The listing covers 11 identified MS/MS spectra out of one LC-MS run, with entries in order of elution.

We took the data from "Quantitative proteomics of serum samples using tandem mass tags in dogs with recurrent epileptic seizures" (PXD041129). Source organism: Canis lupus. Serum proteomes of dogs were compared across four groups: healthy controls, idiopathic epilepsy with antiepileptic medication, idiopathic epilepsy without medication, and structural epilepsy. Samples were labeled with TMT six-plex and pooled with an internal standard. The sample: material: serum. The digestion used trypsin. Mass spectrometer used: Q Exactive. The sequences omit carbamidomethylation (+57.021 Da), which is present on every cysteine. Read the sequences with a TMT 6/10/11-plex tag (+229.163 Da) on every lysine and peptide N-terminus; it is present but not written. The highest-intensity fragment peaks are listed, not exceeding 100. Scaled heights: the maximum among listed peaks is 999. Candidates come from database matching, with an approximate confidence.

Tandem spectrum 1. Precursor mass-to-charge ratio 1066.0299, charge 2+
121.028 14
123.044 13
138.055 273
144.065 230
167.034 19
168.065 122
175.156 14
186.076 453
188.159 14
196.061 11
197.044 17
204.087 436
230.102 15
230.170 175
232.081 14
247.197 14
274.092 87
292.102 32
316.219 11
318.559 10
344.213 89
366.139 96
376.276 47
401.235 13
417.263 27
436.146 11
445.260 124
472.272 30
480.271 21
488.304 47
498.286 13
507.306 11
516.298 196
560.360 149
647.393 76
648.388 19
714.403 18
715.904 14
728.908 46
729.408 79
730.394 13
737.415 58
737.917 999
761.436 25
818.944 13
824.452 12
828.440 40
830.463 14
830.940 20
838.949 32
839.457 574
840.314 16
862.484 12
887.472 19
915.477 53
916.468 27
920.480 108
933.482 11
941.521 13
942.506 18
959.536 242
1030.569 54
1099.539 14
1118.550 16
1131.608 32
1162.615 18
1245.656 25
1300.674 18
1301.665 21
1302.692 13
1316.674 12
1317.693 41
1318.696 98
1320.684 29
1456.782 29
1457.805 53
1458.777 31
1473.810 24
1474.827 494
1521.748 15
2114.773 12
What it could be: {"NTAPTNSPSK + O-linked sugar of composition HexNAc1Hex1NeuAc1 (+656.228 Da) (site open)": "90%"}
Annotation: 737.917 Y0++ | 839.457 Y1++ | 1474.827 Y0 | 186.076 HexNAc-H2O oxonium | 204.087 HexNAc oxonium | 138.055 HexNAc fragment oxonium | 959.536 y7 | 144.065 HexNAc fragment oxonium | 516.298 b3 | 230.170 cleaved tag | 560.360 y3 | 445.260 b2 | 168.065 HexNAc-2H2O oxonium | 366.139 HexHexNAc oxonium | 344.213 b1 | 274.092 NeuAc-H2O oxonium | 647.393 y4 | 1030.569 y8 | 915.477 b7 | 488.304 a3 | 376.276 y1 | 828.440 b6 | 292.102 NeuAc oxonium | 1131.608 y9 | 417.263 a2 | 761.436 y5 | 480.271 y7++ | 942.506 y7-NH3 | 714.403 b5 | 498.286 b3-H2O | 941.521 y7-H2O | 862.484 y6 | 316.219 a1

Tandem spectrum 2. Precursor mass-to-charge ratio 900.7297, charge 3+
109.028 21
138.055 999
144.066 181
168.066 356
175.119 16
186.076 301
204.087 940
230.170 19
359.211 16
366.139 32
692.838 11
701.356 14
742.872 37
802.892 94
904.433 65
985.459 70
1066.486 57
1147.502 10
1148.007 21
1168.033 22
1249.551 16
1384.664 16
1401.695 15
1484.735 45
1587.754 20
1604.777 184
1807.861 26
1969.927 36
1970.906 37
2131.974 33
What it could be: {"EQQFN(+1298.48)STYR": "90%"}
Cleavages seen: 2 of 8
Annotation: 138.055 HexNAc fragment oxonium | 204.087 HexNAc oxonium | 168.066 HexNAc-2H2O oxonium | 186.076 HexNAc-H2O oxonium | 1604.777 Y1 | 144.066 HexNAc fragment oxonium | 802.892 Y1++ | 985.459 Y3++ | 904.433 Y2++ | 1066.486 Y4++ | 1969.927 Y3 | 2131.974 Y4 | 366.139 HexHexNAc oxonium | 1807.861 Y2 | 1148.007 Y5++ iso1 | 230.170 cleaved tag | 175.119 y1 | 359.211 b1 | 1401.695 Y0 | 701.356 Y0++ | 1147.502 Y5++

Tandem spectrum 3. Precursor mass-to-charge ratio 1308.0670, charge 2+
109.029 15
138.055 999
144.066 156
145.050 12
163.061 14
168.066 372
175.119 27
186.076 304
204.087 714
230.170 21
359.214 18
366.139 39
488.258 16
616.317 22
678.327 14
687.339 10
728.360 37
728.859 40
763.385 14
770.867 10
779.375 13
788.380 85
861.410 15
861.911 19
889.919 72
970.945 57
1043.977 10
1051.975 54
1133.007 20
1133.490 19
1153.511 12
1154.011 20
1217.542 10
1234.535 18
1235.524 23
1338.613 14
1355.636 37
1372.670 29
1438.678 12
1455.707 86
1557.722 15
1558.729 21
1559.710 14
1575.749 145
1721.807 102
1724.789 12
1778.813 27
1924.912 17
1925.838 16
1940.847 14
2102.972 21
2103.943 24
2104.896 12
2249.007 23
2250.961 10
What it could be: {"EEQFN(+1241.45)GTYR selected as M+1": "90%"}
Cleavages seen: 5 of 8
Annotation: 138.055 HexNAc fragment oxonium | 204.087 HexNAc oxonium | 168.066 HexNAc-2H2O oxonium | 186.076 HexNAc-H2O oxonium | 144.066 HexNAc fragment oxonium | 1575.749 Y1 | 1721.807 Y1+Fuc | 788.380 Y1++ | 889.919 Y2++ | 970.945 Y3++ | 1051.975 Y4++ | 366.139 HexHexNAc oxonium | 1372.670 Y0 | 175.119 y1 | 616.317 b3 | 230.170 cleaved tag | 1133.007 Y5++ | 861.911 Y1+Fuc++ iso1 | 359.214 b1 | 488.258 b2 | 861.410 Y1+Fuc++ | 763.385 b4

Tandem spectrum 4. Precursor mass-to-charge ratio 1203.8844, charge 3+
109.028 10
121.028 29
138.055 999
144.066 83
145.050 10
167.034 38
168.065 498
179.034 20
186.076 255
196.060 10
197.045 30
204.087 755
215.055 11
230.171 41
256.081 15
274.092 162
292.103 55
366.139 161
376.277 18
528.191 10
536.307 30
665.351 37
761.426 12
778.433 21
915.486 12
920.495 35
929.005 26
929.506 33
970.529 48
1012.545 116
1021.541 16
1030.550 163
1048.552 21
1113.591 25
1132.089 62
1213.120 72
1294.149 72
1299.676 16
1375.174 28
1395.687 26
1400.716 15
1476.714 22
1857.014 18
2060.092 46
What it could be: {"N(+1751.62)LTWTPHIECK selected as M+1": "90%"}
Cleavages seen: 9 of 10
Annotation: 138.055 HexNAc fragment oxonium | 204.087 HexNAc oxonium | 168.065 HexNAc-2H2O oxonium | 186.076 HexNAc-H2O oxonium | 1030.550 Y1++ | 274.092 NeuAc-H2O oxonium | 366.139 HexHexNAc oxonium | 1012.545 y6 | 144.066 HexNAc fragment oxonium | 1213.120 Y3++ | 1294.149 Y4++ | 1132.089 Y2++ | 292.103 NeuAc oxonium | 2060.092 Y1 | 230.171 cleaved tag | 665.351 y3 | 929.506 Y0++ iso1 | 536.307 y2 | 1375.174 Y5++ | 929.005 Y0++ | 1113.591 y7 | 778.433 y4 | 1857.014 Y0 | 376.277 y1 | 1299.676 y8 | 1400.716 y9 | 915.486 y5 | 528.191 Hex2HexNAc oxonium

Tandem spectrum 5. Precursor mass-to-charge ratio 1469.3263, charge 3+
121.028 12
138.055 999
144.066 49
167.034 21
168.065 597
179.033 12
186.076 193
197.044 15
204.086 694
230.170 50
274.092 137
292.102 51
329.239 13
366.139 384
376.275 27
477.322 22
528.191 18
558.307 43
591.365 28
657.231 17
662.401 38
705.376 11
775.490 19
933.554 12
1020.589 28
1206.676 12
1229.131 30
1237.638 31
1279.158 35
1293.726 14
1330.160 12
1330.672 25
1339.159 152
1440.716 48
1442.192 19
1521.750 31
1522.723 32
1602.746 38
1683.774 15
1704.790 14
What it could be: {"VNDFNCTTSSVSSALANTK carrying about 1931 Da of N-glycan of unsettled composition, taking the precursor as the M+1 isotope peak": "90%"}
Annotation: 138.055 HexNAc fragment oxonium | 204.086 HexNAc oxonium | 168.065 HexNAc-2H2O oxonium | 366.139 HexHexNAc oxonium | 186.076 HexNAc-H2O oxonium | 1339.159 Y1++ | 230.170 cleaved tag | 144.066 HexNAc fragment oxonium | 1440.716 Y2++ | 558.307 b3 | 662.401 y4 | 1237.638 Y0++ | 1521.750 Y3++ | 1020.589 y8 | 591.365 y3 | 376.275 y1 | 477.322 y2 | 775.490 y5 | 528.191 Hex2HexNAc oxonium | 1683.774 Y5++ | 1293.726 y11 | 329.239 b1 | 933.554 y7 | 1206.676 y10 | 705.376 b4

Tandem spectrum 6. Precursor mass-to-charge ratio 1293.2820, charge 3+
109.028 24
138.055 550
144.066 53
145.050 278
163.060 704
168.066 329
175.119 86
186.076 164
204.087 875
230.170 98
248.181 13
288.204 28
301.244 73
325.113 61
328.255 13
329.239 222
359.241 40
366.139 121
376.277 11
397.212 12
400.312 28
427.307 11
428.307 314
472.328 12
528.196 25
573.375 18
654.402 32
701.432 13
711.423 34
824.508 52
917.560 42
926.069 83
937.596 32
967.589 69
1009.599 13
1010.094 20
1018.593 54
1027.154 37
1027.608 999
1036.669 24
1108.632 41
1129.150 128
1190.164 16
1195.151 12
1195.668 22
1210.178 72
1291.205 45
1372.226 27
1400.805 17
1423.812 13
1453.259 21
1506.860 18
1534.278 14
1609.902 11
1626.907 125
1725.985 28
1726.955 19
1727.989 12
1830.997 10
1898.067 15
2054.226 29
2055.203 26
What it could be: {"VVPEGILVN(+2026.69)QTLAIR": "90%"}
Cleavages seen: 13 of 14
Annotation: 204.087 HexNAc oxonium | 138.055 HexNAc fragment oxonium | 168.066 HexNAc-2H2O oxonium | 428.307 b2 | 329.239 b1 | 186.076 HexNAc-H2O oxonium | 1129.150 Y2++ | 366.139 HexHexNAc oxonium | 230.170 cleaved tag | 175.119 y1 | 926.069 Y0++ | 301.244 a1 | 1210.178 Y3++ | 144.066 HexNAc fragment oxonium | 824.508 b6 | 1291.205 Y4++ | 359.241 y3 | 711.423 b5 | 654.402 b4 | 937.596 b7 | 2054.226 Y1 | 400.312 a2 | 288.204 y2 | 1372.226 Y5++ | 528.196 Hex2HexNAc oxonium | 1036.669 b8 | 573.375 y5 | 701.432 y6 | 397.212 internal PEGI | 472.328 y4

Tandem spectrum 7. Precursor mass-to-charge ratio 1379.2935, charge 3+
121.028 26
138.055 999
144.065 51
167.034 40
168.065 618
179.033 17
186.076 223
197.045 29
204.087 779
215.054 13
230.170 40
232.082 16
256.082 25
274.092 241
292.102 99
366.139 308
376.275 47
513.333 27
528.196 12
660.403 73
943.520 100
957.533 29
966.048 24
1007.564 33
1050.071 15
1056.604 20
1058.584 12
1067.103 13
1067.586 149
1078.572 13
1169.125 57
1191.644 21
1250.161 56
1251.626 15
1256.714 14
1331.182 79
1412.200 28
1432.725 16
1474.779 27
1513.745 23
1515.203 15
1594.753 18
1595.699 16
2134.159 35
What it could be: {"N(+2204.77)LSMSLLPADFHK": "90%"}
Cleavages seen: 7 of 12
Annotation: 138.055 HexNAc fragment oxonium | 204.087 HexNAc oxonium | 168.065 HexNAc-2H2O oxonium | 366.139 HexHexNAc oxonium | 274.092 NeuAc-H2O oxonium | 186.076 HexNAc-H2O oxonium | 1067.586 Y1++ | 943.520 y6 | 292.102 NeuAc oxonium | 1331.182 Y4++ | 660.403 y3 | 1169.125 Y2++ | 1250.161 Y3++ | 144.065 HexNAc fragment oxonium | 376.275 y1 | 230.170 cleaved tag | 2134.159 Y1 | 1412.200 Y5++ | 513.333 y2 | 1474.779 y11 | 966.048 Y0++ | 1056.604 y7 | 1256.714 y9 | 528.196 Hex2HexNAc oxonium

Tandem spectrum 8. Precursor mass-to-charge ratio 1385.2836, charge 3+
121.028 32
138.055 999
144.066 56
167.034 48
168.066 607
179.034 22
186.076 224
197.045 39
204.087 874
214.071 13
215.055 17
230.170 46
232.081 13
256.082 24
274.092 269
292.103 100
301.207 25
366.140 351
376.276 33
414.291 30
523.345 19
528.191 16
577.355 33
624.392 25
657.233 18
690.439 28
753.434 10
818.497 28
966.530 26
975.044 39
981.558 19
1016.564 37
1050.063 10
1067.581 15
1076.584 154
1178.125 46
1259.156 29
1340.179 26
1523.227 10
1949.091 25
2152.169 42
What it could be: {"ALYLQYTN(+2204.77)ETFK": "90%"}
Cleavages seen: 10 of 11
Annotation: 138.055 HexNAc fragment oxonium | 204.087 HexNAc oxonium | 168.066 HexNAc-2H2O oxonium | 366.140 HexHexNAc oxonium | 274.092 NeuAc-H2O oxonium | 186.076 HexNAc-H2O oxonium | 1076.584 Y1++ | 292.103 NeuAc oxonium | 144.066 HexNAc fragment oxonium | 1178.125 Y2++ | 230.170 cleaved tag | 2152.169 Y1 | 975.044 Y0++ | 376.276 y1 | 577.355 b3 | 414.291 b2 | 1259.156 Y3++ | 818.497 b5 | 690.439 b4 | 1340.179 Y4++ | 624.392 y3 | 1949.091 Y0 | 301.207 b1 | 523.345 y2 | 981.558 b6 | 657.233 HexHexNAcNeuAc oxonium | 528.191 Hex2HexNAc oxonium | 753.434 y4

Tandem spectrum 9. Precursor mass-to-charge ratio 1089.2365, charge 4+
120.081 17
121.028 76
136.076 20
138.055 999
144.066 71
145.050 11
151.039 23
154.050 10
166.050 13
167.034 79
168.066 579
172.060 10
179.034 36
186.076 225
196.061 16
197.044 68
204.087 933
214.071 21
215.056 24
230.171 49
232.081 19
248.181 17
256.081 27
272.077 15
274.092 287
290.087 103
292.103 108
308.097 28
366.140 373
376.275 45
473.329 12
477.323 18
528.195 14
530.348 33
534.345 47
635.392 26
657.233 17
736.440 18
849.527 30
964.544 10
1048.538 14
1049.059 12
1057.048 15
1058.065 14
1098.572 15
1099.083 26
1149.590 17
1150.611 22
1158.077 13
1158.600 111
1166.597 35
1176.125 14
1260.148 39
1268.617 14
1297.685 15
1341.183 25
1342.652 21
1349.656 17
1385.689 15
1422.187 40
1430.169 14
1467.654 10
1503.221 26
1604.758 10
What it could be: {"GNQTWFWDLTTGTK plus an N-glycan near 2239 Da; its composition is open, taking the precursor as the M+2 isotope peak": "90%"}
Annotation: 138.055 HexNAc fragment oxonium | 204.087 HexNAc oxonium | 168.066 HexNAc-2H2O oxonium | 366.140 HexHexNAc oxonium | 186.076 HexNAc-H2O oxonium | 1158.600 Y1++ | 144.066 HexNAc fragment oxonium | 230.171 cleaved tag | 534.345 y3 | 376.275 y1 | 1422.187 Y4++ | 1260.148 Y2++ | 849.527 y6 | 635.392 y4 | 1503.221 Y5++ | 1341.183 Y3++ | 736.440 y5 | 477.323 y2 | 120.081 imm F | 1057.048 Y0++ | 1297.685 y9 | 528.195 Hex2HexNAc oxonium | 964.544 y7

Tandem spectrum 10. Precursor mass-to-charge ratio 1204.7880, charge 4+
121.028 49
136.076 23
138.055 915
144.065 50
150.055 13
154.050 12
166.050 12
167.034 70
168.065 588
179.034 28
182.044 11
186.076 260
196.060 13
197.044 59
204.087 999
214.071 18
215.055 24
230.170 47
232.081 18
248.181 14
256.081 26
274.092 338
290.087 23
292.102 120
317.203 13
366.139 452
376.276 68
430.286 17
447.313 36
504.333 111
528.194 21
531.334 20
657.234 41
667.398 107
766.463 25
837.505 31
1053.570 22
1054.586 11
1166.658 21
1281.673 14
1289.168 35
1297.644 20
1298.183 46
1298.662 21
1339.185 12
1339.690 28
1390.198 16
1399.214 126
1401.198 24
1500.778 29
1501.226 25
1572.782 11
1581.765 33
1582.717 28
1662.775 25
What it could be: {"SLTFNETYQDISEAVYGAK with an N-glycan of about 2222 Da, composition not settled": "90%"}
Annotation: 204.087 HexNAc oxonium | 138.055 HexNAc fragment oxonium | 168.065 HexNAc-2H2O oxonium | 366.139 HexHexNAc oxonium | 274.092 NeuAc-H2O oxonium | 186.076 HexNAc-H2O oxonium | 1399.214 Y1++ | 292.102 NeuAc oxonium | 504.333 y3 | 667.398 y4 | 376.276 y1 | 144.065 HexNAc fragment oxonium | 230.170 cleaved tag | 657.234 HexHexNAcNeuAc oxonium | 447.313 y2 | 1581.765 Y3++ | 837.505 y6 | 1500.778 Y2++ | 766.463 y5 | 1662.775 Y4++ | 136.076 imm Y | 1053.570 y8 | 1166.658 y9 | 528.194 Hex2HexNAc oxonium | 531.334 b3 | 430.286 b2 | 1281.673 y10 | 317.203 b1 | 1572.782 y12

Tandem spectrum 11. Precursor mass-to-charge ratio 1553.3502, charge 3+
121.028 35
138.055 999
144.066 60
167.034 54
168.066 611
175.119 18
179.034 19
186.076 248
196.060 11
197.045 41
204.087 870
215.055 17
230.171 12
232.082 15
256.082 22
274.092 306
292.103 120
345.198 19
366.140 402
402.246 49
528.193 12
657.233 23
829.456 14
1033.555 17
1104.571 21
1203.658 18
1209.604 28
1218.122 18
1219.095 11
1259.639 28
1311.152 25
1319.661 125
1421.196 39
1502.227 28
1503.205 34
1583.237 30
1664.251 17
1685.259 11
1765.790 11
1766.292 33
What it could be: {"DCNNSGILEVAGFALQDINR with an N-glycan of about 2223 Da, composition not settled": "90%"}
Annotation: 138.055 HexNAc fragment oxonium | 204.087 HexNAc oxonium | 168.066 HexNAc-2H2O oxonium | 366.140 HexHexNAc oxonium | 186.076 HexNAc-H2O oxonium | 1319.661 Y1++ | 144.066 HexNAc fragment oxonium | 402.246 y3 | 1421.196 Y2++ | 1583.237 Y4++ | 1502.227 Y3++ | 1104.571 y10 | 345.198 b1 | 175.119 y1 | 1203.658 y11 | 1218.122 Y0++ | 1033.555 y9 | 1664.251 Y5++ | 829.456 y7 | 230.171 cleaved tag | 528.193 Hex2HexNAc oxonium